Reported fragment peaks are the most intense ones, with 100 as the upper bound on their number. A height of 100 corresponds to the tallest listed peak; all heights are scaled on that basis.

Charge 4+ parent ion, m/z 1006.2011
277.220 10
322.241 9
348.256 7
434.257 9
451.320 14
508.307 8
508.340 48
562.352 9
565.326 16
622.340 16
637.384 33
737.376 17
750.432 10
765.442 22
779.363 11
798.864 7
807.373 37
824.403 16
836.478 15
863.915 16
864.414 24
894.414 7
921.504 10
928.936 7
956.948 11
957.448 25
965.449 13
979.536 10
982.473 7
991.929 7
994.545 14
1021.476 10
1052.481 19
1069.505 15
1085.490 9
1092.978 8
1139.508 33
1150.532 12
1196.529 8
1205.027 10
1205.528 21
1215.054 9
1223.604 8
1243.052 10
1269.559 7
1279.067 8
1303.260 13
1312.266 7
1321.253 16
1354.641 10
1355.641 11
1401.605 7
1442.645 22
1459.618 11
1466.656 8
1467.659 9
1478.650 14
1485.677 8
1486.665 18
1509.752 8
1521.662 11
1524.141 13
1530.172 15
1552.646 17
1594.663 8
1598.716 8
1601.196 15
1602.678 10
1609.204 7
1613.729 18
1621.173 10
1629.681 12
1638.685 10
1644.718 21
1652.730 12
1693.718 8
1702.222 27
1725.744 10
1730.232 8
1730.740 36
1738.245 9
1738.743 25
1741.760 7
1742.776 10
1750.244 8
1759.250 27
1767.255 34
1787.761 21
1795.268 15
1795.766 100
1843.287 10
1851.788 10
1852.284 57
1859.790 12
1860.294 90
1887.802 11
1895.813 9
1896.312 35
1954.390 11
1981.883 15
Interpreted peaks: 434.26 b1; 451.32 y1; 508.31 c2; 508.34 y2; 565.33 c3; 622.34 c4; 637.38 y3; 737.38 c5; 750.43 z4+H; 765.44 y4; 798.86 y13-NH3++; 807.37 b6; 824.40 c6; 836.48 y5; 863.92 y14++; 864.41 y14++ isotope; 894.41 b7; 921.50 z6; 956.95 y16++; 957.45 y16++ isotope; 965.45 b8; 979.54 z7+H; 982.47 c8; 994.55 y7; 1052.48 b9; 1069.51 c9; 1085.49 y18++; 1139.51 b10; 1205.53 y20-NH3++; 1223.60 z9+H; 1269.56 y21-H2O++; 1354.64 c12; 1355.64 c12 isotope; 1466.66 b13; 1467.66 y11-H2O; 1485.68 y11; 1613.73 y13; 1741.76 c15; 1742.78 c15 isotope
Call: [+304.2071]-EGGGDSSASSPTEEEQEQGEIGAC[+57.0215]SDEGTAQEGK[+304.2071] - 99%
Modified residues: a TMTpro tag on the N-terminus, carbamidomethylation on C24 and a TMTpro tag on K34; Chemical formula: C147[13C]14H255N41[15N]4O72S; Calculated monoisotopic mass: 4020.7747 Da; Backbone bonds with an ion: 25 of 33; From protein: MARCKS-related protein (MARCKSL1, P49006); Protein positions: 111-144; Taxon: Homo sapiens; Measured neutral mass: 4020.775 Da; Order not shown by the fragments: P11-T12, E17-Q18, G19-E20, G22-A23, C24-E27

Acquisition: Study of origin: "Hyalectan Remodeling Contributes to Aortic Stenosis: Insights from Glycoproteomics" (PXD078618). The biological material was derived from Homo sapiens. Glycoproteomic profiling of human aortic valve leaflets to study extracellular matrix and proteoglycan (hyalectan) remodeling in calcific aortic valve disease. Control valves from transplant donors were compared with noncalcified and calcified regions of diseased valves, multiplexed by TMTpro labelling with a pooled reference channel. The sample: material: aortic valve leaflet; extract: guanidine HCl extract, glycopeptide enriched (HILIC-Z); multiplexed groups: control valve, noncalcified and calcified regions of diseased valve, pooled reference. The protein sample was treated with trypsin for digestion. The peptide ions were fragmented by EThcD; the mass spectrometer was Orbitrap Ascend.